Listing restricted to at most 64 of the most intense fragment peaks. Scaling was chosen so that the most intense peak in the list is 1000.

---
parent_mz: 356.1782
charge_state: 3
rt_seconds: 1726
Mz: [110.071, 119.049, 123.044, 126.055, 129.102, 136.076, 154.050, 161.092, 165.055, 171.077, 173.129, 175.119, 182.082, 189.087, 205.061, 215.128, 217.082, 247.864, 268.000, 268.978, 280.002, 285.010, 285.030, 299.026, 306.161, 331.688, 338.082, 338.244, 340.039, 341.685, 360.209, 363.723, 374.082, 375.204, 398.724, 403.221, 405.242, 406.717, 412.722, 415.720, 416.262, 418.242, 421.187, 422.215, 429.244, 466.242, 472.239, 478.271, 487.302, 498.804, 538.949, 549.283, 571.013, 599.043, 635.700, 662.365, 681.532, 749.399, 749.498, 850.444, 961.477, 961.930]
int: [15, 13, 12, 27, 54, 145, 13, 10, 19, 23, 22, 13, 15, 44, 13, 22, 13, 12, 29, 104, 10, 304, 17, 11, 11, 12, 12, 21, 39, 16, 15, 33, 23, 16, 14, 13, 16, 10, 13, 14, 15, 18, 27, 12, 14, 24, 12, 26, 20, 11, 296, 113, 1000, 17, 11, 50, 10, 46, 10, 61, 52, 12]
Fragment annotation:
y2+ 306.161
y3+ 421.187
y4+ 549.283
y5+ 662.365
y5++ 331.688
y6+ 749.399
y6++ 375.204
y7+ 850.444
b2+ 217.082
y8-H2O+ 961.477
a2+ 189.087
First choice: SETSIKDRM
Match confidence: 0.90
Elemental formula: C42H75N13O17S; Precursor mass error: +0.3 ppm; Cleavages seen: 6 of 8; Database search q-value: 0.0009; Protein match: LIM domain and actin-binding protein 1 (LIMA1, Q9UHB6); Organism: Homo sapiens; Order taken from the database: S1-E2, R8-M9

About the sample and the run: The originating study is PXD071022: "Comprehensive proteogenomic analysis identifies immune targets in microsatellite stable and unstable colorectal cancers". Species of origin: Homo sapiens. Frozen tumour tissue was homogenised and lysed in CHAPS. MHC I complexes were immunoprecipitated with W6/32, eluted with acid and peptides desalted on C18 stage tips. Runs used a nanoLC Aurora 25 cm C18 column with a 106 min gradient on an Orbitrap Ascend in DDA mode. The sample: material: primary tumor tissue (colon); clinical group: colorectal adenocarcinoma; extract: HLA class I peptides (W6/32 immunoprecipitation). Was there a digestion step? No, the peptides were measured without protease treatment. MS used: Orbitrap Ascend.